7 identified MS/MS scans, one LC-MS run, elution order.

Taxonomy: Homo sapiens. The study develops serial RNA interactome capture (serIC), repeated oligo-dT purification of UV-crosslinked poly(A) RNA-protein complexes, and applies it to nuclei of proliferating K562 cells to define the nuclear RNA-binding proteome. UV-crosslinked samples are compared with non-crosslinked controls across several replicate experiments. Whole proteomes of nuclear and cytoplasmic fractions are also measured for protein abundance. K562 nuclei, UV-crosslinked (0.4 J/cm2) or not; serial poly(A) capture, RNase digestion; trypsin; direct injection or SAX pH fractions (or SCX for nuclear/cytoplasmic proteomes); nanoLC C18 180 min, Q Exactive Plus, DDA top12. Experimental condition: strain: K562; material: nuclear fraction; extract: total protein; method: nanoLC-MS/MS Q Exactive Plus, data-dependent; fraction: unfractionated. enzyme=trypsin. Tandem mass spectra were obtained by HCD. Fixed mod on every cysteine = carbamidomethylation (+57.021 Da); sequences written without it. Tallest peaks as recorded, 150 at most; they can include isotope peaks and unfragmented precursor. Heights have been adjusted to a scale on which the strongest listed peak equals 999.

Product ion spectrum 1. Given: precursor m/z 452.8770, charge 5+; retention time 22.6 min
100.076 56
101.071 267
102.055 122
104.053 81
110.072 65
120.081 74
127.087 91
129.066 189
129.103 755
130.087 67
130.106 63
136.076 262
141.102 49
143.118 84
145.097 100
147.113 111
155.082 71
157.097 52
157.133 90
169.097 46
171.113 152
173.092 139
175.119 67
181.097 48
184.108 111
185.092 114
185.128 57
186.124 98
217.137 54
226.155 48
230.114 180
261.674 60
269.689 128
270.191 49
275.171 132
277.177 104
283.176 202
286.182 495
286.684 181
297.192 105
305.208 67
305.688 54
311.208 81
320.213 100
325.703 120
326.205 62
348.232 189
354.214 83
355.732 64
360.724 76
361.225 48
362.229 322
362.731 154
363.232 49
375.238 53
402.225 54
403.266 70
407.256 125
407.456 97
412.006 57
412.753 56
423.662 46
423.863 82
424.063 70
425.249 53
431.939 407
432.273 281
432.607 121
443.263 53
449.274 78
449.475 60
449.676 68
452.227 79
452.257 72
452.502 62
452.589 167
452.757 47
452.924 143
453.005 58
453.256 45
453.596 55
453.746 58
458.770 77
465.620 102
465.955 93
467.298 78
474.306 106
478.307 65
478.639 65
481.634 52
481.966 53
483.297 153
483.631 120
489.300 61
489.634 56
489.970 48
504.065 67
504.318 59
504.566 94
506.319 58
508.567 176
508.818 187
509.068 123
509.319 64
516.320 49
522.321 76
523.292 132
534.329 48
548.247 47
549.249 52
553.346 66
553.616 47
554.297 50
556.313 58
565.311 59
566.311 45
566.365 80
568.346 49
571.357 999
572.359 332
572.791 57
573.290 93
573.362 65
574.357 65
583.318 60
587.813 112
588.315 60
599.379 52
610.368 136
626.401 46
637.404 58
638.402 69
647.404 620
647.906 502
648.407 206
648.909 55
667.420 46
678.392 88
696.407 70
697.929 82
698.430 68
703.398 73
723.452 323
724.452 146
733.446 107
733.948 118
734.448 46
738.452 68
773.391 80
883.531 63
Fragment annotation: a2+ (101.071); b2+ (129.066); y1-H2O+ (129.103); y1-NH3+ (130.087); y1-H2O+ isotope (130.106); y1+ (147.113); b3+ (230.114); y3+ (275.171); internal-PGK (283.176); y6++ (286.182); y6++ isotope (286.684); internal-PAK (297.192); internal-PGKA (354.214); y4+ (403.266); b10-NH3++ (425.249); y14+++ (431.939); y14+++ isotope (432.273); y14+++ 2nd isotope (432.607); parent-H2O^5 (449.274); parent-NH3^5 (449.475); parent-NH3^5 isotope (449.676); y15+++ (465.620); y15+++ isotope (465.955); internal-PGKAL (467.298); y5+ (474.306); y16+++ (489.300); y16+++ isotope (489.634); y16+++ 2nd isotope (489.970); y11++ (506.319); y17+++ (522.321); b7-H2O+ (565.311); b7-H2O+ isotope (566.311); internal-PGKALV (566.365); y6+ (571.357); y6+ isotope (572.359); y6+ 2nd isotope (573.362); b7+ (583.318); y20+++ (626.401); y14++ (647.404); y14++ isotope (647.906); y14++ 2nd isotope (648.407); y14++ 3rd isotope (648.909); y7-NH3+ (667.420); b8-H2O+ (678.392); b8+ (696.407); y15++ (697.929); y15++ isotope (698.430); y16++ (733.446); y16++ isotope (733.948); y16++ 2nd isotope (734.448); y8-NH3+ (738.452); y10+ (883.531)
Peptide: GATPGKALVATPGKKGAAIPAKGAK (confidence 99%)
Taxon: Homo sapiens; Stretches of unproven order: G1-A2, P4-G5, K6-A7, P12-K14, G16-I19, G23-A24

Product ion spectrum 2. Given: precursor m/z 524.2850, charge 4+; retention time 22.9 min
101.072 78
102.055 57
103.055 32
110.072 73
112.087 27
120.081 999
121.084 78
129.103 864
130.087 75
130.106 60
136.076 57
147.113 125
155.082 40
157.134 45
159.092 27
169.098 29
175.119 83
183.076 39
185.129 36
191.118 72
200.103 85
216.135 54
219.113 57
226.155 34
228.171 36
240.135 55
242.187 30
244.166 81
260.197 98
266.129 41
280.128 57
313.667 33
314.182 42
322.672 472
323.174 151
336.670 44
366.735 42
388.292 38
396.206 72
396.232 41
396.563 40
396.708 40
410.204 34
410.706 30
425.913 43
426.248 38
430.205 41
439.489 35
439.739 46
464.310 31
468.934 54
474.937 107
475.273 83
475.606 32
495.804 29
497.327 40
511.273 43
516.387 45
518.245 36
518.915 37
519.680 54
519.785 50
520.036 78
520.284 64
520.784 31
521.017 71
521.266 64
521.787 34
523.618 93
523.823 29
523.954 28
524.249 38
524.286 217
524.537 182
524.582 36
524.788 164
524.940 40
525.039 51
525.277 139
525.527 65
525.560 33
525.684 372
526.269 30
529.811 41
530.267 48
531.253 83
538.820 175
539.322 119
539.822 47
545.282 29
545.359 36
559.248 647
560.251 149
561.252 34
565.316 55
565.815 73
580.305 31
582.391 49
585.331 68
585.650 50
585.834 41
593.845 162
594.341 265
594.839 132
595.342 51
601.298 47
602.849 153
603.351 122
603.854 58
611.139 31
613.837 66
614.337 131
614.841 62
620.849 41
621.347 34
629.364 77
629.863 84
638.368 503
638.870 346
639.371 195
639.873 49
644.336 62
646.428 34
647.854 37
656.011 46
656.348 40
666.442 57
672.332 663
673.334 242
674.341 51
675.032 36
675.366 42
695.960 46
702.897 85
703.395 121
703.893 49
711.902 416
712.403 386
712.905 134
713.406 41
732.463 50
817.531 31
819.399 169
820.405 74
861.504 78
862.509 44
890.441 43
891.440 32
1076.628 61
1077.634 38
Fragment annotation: Q immonium (101.072); E immonium (102.055); R-NH3 immonium (112.087); F immonium (120.081); F immonium isotope (121.084); y1-H2O+ (129.103); y1-NH3+ (130.087); y1-H2O+ isotope (130.106); y1+ (147.113); internal-FA-CO (191.118); internal-AQ (200.103); internal-SK (216.135); internal-FA (219.113); y2-H2O+ (242.187); y2+ (260.197); b5++ (280.128); b6++ (336.670); y6++ (366.735); y3+ (388.292); b7++ (410.204); b7++ isotope (410.706); y11+++ (425.913); y11+++ isotope (426.248); b4+ (430.205); y12+++ (474.937); y12+++ isotope (475.273); y12+++ 2nd isotope (475.606); y4+ (516.387); parent-H2O++++ (519.785); parent-H2O++++ isotope (520.036); parent-H2O++++ 2nd isotope (520.284); parent++++ (524.286); parent++++ isotope (524.537); parent++++ 2nd isotope (524.788); parent++++ 3rd isotope (525.039); y9-H2O++ (529.811); a5+ (531.253); y9++ (538.820); y9++ isotope (539.322); y9++ 2nd isotope (539.822); b5+ (559.248); b5+ isotope (560.251); b5+ 2nd isotope (561.252); y10-H2O++ (593.845); y10-NH3++ (594.341); y10-NH3++ isotope (594.839); y10-NH3++ 2nd isotope (595.342); y10++ (602.849); y10++ isotope (603.351); y10++ 2nd isotope (603.854); y11-H2O++ (629.364); y11-H2O++ isotope (629.863); y11++ (638.368); y11++ isotope (638.870); y11++ 2nd isotope (639.371); y11++ 3rd isotope (639.873); a6+ (644.336); b6+ (672.332); b6+ isotope (673.334); b6+ 2nd isotope (674.341); y17+++ (675.032); y17+++ isotope (675.366); y12-H2O++ (702.897); y12-NH3++ (703.395); y12-NH3++ isotope (703.893); y12++ (711.902); y12++ isotope (712.403); y12++ 2nd isotope (712.905); y12++ 3rd isotope (713.406); y6+ (732.463); b7+ (819.399); b7+ isotope (820.405); y7+ (861.504); y7+ isotope (862.509); b8+ (890.441); b8+ isotope (891.440); y9+ (1076.628); y9+ isotope (1077.634)
Peptide: ASRDEIFAQSKESEKKLK (confidence 99%)
Taxon: Homo sapiens; Stretches of unproven order: S2-D4, S10-K11, S13-E14

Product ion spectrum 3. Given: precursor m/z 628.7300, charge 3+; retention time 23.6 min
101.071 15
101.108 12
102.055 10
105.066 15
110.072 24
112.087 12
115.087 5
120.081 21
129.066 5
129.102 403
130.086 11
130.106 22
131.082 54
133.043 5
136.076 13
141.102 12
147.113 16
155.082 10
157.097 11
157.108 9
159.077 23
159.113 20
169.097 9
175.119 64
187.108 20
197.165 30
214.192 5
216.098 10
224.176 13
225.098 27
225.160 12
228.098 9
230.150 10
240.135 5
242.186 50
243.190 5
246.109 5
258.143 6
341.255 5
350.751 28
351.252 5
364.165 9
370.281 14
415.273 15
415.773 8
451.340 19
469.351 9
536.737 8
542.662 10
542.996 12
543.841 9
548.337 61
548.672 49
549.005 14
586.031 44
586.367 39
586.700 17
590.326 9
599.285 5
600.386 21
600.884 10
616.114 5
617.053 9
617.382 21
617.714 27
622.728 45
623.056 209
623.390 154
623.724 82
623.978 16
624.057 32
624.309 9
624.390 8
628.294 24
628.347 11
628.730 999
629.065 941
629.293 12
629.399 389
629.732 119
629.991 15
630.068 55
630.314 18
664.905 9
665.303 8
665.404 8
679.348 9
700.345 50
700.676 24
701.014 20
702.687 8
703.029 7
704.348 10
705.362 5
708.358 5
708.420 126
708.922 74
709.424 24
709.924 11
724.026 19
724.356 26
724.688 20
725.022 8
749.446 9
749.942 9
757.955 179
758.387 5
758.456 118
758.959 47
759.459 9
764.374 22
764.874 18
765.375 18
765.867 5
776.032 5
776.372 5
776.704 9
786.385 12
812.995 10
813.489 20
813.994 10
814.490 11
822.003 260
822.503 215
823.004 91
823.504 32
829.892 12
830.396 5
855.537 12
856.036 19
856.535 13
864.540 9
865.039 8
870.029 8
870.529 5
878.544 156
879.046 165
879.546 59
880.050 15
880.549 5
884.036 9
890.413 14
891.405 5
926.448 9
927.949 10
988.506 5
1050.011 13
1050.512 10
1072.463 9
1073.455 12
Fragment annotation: a1+ (101.108); E immonium (102.055); R-NH3 immonium (112.087); y1-H2O+ (157.108); internal-VS-CO (159.113); internal-VS-H2O (169.097); y1+ (175.119); internal-VS (187.108); a2+ (214.192); b2-H2O+ (224.176); b2-NH3+ (225.160); internal-KE-CO (230.150); internal-KE-H2O (240.135); b2+ (242.186); b2+ isotope (243.190); internal-KE (258.143); internal-LKV (341.255); y5++ (350.751); y5++ isotope (351.252); b3+ (370.281); y6++ (415.273); y6++ isotope (415.773); b4-H2O+ (451.340); b4+ (469.351); y8++ (543.841); y13+++ (548.337); y13+++ isotope (548.672); y13+++ 2nd isotope (549.005); y14+++ (586.031); y14+++ isotope (586.367); y14+++ 2nd isotope (586.700); y9++ (600.386); y9++ isotope (600.884); parent-H2O+++ (622.728); parent-NH3+++ (623.056); parent-NH3+++ isotope (623.390); parent-NH3+++ 2nd isotope (623.724); parent-NH3+++ 3rd isotope (624.057); parent+++ (628.730); parent+++ isotope (629.065); parent+++ 2nd isotope (629.399); parent+++ 3rd isotope (629.732); y10++ (664.905); y10++ isotope (665.404); y11++ (708.420); y11++ isotope (708.922); y11++ 2nd isotope (709.424); y11++ 3rd isotope (709.924); y12-NH3++ (749.446); y12-NH3++ isotope (749.942); y12++ (757.955); y12++ isotope (758.456); y12++ 2nd isotope (758.959); y12++ 3rd isotope (759.459); y13-H2O++ (812.995); y13-NH3++ (813.489); y13-NH3++ isotope (813.994); y13-NH3++ 2nd isotope (814.490); y13++ (822.003); y13++ isotope (822.503); y13++ 2nd isotope (823.004); y13++ 3rd isotope (823.504); b14++ (855.537); b14++ isotope (856.036); b14++ 2nd isotope (856.535); y14-NH3++ (870.029); y14-NH3++ isotope (870.529); y14++ (878.544); y14++ isotope (879.046); y14++ 2nd isotope (879.546); y14++ 3rd isotope (880.050)
Peptide: KLKVSELKEELKKRR (confidence 99%)
Taxon: Homo sapiens; Stretches of unproven order: K8-E9, L11-R14

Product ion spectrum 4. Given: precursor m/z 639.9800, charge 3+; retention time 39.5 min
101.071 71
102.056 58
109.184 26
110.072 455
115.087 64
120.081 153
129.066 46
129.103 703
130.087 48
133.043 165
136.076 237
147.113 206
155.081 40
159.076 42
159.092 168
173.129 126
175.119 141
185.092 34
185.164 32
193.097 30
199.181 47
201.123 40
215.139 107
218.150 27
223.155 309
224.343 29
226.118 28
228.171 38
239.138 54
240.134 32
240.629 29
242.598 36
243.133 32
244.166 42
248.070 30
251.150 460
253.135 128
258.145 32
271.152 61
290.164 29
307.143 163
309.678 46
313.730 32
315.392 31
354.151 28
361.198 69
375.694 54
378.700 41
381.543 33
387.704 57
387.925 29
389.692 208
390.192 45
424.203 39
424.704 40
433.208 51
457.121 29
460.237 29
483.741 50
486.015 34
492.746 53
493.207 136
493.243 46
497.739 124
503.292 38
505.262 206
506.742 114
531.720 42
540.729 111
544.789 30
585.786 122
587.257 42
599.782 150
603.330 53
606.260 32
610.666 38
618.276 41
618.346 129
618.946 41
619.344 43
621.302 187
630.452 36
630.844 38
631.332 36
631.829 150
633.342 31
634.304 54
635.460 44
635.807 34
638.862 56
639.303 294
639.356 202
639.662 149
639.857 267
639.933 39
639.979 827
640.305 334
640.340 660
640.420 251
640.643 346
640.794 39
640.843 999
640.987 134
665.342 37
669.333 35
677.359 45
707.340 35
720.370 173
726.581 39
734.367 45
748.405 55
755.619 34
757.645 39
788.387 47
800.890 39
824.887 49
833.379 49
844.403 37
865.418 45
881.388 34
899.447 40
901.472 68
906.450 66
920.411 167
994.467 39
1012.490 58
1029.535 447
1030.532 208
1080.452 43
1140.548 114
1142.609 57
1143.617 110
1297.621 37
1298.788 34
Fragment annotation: E immonium (102.056); H immonium (110.072); F immonium (120.081); y1-H2O+ (129.103); y1-NH3+ (130.087); C(cam) immonium (133.043); y1+ (147.113); W immonium (159.092); b4++ (253.135); b2+ (271.152); y2+ (307.143); b5++ (309.678); b6++ (389.692); b6++ isotope (390.192); b7-H2O++ (424.203); b7-H2O++ isotope (424.704); b7++ (433.208); y4+ (493.207); b8-H2O++ (497.739); b4+ (505.262); b8++ (506.742); b9++ (599.782); b5+ (618.346); b5+ isotope (619.344); y5+ (621.302); parent-NH3+++ (634.304); parent+++ (639.979); y11++ (707.340); y6+ (720.370); y7+ (906.450); b8-H2O+ (994.467); y9+ (1140.548); b10+ (1297.621)
Peptide: NRPHICSFWVKGECK (confidence 99%)
Taxon: Homo sapiens; Stretches of unproven order: N1-R2, P3-H4, G12-E13

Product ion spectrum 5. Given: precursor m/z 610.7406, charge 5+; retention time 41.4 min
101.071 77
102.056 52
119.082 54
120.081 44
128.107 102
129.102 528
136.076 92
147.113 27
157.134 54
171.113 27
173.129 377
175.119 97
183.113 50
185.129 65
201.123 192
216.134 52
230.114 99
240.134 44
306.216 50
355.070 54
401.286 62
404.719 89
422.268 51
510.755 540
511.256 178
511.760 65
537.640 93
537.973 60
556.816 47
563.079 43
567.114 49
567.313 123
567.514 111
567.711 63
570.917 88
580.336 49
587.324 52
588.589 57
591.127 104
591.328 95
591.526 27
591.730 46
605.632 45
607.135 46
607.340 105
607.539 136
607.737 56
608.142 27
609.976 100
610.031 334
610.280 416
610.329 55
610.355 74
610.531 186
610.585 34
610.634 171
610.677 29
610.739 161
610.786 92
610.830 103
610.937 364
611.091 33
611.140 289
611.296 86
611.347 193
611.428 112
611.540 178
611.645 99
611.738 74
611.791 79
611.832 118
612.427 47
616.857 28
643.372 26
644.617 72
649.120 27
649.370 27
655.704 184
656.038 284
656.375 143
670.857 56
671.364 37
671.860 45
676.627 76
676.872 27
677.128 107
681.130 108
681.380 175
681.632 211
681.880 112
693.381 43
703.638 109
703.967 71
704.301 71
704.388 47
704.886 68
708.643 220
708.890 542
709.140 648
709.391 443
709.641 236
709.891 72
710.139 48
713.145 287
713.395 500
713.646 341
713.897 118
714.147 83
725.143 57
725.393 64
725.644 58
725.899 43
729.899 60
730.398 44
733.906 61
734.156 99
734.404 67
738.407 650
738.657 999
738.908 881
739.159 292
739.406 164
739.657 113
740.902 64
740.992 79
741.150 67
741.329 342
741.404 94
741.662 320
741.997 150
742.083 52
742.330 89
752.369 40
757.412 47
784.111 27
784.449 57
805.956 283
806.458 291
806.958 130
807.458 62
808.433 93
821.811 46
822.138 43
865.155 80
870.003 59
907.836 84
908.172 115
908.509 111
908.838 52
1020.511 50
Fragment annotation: Q immonium (101.071); E immonium (102.056); a2+ (173.129); y1+ (175.119); b2-H2O+ (183.113); b2+ (201.123); y5++ (306.216); y3+ (401.286); y13+++ (537.640); y13+++ isotope (537.973); y9-NH3++ (556.816); y14+++ (580.336); parent-H2O^5 (607.135); parent-NH3^5 (607.340); parent-NH3^5 isotope (607.539); parent-NH3^5 2nd isotope (607.737); parent^5 (610.739); parent^5 isotope (610.937); parent^5 2nd isotope (611.140); y10++ (643.372); y16+++ (655.704); y16+++ isotope (656.038); y16+++ 2nd isotope (656.375); y19+++ (784.111); y19+++ isotope (784.449); y13++ (805.956); y13++ isotope (806.458); y13++ 2nd isotope (806.958); y13++ 3rd isotope (807.458); y20+++ (821.811); y14++ (870.003); y22+++ (907.836); y22+++ isotope (908.172); y22+++ 2nd isotope (908.509); y22+++ 3rd isotope (908.838)
Peptide: VTQEEIKKEPEKPIDREKTCPLLLR (confidence 99%)
Taxon: Homo sapiens; Stretches of unproven order: V1-T2, K7-E9, P10-E11, P13-D15, R16-C20, P21-L22

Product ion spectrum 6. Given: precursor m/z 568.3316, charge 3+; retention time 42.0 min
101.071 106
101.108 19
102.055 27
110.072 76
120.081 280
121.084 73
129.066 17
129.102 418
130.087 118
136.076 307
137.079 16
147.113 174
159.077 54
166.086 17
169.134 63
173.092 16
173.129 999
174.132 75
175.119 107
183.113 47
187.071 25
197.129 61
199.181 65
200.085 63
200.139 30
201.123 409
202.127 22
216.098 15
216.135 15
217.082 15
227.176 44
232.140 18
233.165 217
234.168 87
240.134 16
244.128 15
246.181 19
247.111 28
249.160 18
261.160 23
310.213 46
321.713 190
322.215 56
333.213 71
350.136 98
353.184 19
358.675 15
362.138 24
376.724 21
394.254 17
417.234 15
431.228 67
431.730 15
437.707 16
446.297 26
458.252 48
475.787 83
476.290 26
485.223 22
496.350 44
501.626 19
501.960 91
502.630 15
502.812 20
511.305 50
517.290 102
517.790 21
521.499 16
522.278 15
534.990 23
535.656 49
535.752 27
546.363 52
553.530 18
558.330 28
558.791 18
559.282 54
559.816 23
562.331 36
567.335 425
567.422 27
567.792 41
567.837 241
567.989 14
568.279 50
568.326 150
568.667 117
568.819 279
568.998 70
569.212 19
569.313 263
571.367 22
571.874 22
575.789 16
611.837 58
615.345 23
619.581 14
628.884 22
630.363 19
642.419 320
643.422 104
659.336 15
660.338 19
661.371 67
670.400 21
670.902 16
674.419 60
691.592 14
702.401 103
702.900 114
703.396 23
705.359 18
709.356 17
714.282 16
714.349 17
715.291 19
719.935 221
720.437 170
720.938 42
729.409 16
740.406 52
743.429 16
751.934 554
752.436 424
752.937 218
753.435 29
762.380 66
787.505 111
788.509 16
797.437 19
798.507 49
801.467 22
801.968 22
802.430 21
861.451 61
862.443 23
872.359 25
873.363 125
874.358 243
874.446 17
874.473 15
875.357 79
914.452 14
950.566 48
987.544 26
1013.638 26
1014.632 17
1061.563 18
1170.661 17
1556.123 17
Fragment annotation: K immonium (101.108); y1-H2O+ (129.102); y1-NH3+ (130.087); y1+ (147.113); internal-VP-CO (169.134); a2+ (173.129); a2+ isotope (174.132); b2-H2O+ (183.113); internal-VP (197.129); b2+ (201.123); b2+ isotope (202.127); internal-KS (216.135); internal-DK (244.128); y2+ (246.181); internal-VM(+15.99) (247.111); internal-PVI (310.213); y6++ (321.713); y6++ isotope (322.215); y3+ (333.213); internal-VM(+15.99)D (362.138); y4+ (446.297); y14+++ (501.626); b10-H2O++ (522.278); parent-H2O+++ (562.331); y11++ (571.367); y11++ isotope (571.874); y12++ (628.884); y6+ (642.419); y6+ isotope (643.422); y13-CH4SO++ (670.400); y13-CH4SO++ isotope (670.902); y13++ (702.401); y13++ isotope (702.900); y13++ 2nd isotope (703.396); y14-CH4SO++ (719.935); y14-CH4SO++ isotope (720.437); y14-CH4SO++ 2nd isotope (720.938); b14++ (729.409); y14++ (751.934); y14++ isotope (752.436); y14++ 2nd isotope (752.937); y14++ 3rd isotope (753.435); y8+ (798.507); y15++ (801.467); y15++ isotope (801.968); y10+ (1013.638); b10+ (1061.563)
Peptide: TVVM(+15.99)DKSKGVPVISVK (confidence 99%)
Taxon: Homo sapiens; Stretches of unproven order: S7-K8, G9-V10, P11-V12

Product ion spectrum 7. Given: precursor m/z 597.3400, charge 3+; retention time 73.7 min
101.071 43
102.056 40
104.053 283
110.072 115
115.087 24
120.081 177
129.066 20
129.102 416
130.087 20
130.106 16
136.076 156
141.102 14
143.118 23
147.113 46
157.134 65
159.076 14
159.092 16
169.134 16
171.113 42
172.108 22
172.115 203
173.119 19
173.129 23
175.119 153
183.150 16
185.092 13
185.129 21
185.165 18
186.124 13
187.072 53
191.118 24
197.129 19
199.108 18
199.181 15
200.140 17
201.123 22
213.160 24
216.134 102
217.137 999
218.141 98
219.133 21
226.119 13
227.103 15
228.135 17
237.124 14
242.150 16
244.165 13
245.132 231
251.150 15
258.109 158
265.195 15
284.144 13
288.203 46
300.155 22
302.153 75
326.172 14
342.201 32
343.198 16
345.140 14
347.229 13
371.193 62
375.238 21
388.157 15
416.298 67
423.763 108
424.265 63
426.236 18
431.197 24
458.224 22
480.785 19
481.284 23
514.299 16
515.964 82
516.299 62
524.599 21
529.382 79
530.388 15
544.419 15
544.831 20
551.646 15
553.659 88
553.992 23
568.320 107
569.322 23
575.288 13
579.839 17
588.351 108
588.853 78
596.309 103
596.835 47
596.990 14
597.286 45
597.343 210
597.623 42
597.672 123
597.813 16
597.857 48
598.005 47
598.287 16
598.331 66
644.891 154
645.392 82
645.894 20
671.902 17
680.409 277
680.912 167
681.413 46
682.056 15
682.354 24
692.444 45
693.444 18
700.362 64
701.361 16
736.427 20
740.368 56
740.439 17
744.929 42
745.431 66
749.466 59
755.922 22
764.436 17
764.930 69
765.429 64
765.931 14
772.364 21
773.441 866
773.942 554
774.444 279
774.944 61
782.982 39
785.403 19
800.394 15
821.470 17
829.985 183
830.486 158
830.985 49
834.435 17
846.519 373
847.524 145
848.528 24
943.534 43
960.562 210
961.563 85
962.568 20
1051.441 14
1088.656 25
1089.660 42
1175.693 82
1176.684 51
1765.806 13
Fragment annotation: E immonium (102.056); M immonium (104.053); Y immonium (136.076); internal-LG-CO (143.118); internal-AL-CO (157.134); internal-GE-CO (159.076); internal-LG (171.113); internal-LS-CO (173.129); y1+ (175.119); internal-AL (185.129); internal-GE (187.072); y3-NH3++ (200.140); internal-LS (201.123); internal-SK (216.134); a2+ (217.137); a2+ isotope (218.141); b2+ (245.132); internal-GEA (258.109); y4++ (265.195); b3-H2O+ (284.144); y2+ (288.203); internal-LGE (300.155); b3+ (302.153); internal-LGEA (371.193); y6++ (375.238); y3+ (416.298); y7++ (423.763); y7++ isotope (424.265); b4+ (431.197); y8++ (480.785); y8++ isotope (481.284); y14+++ (515.964); y14+++ isotope (516.299); y4+ (529.382); y4+ isotope (530.388); y9++ (544.831); y15+++ (553.659); y15+++ isotope (553.992); y10-NH3++ (579.839); y10++ (588.351); y10++ isotope (588.853); y11++ (644.891); y11++ isotope (645.392); y11++ 2nd isotope (645.894); y12-NH3++ (671.902); y12++ (680.409); y12++ isotope (680.912); y12++ 2nd isotope (681.413); y5+ (692.444); y5+ isotope (693.444); y13++ (744.929); y13++ isotope (745.431); y6+ (749.466); y14-H2O++ (764.436); y14-NH3++ (764.930); y14-NH3++ isotope (765.429); y14-NH3++ 2nd isotope (765.931); y14++ (773.441); y14++ isotope (773.942); y14++ 2nd isotope (774.444); y14++ 3rd isotope (774.944); y15-NH3++ (821.470); y15++ (829.985); y15++ isotope (830.486); y15++ 2nd isotope (830.985); y7+ (846.519); y7+ isotope (847.524); y7+ 2nd isotope (848.528); y8-NH3+ (943.534); y8+ (960.562); y8+ isotope (961.563); y8+ 2nd isotope (962.568); y9+ (1088.656); y10+ (1175.693)
Peptide: MLGEALSKNPGYIKLR (confidence 99%)
Taxon: Homo sapiens; Stretches of unproven order: none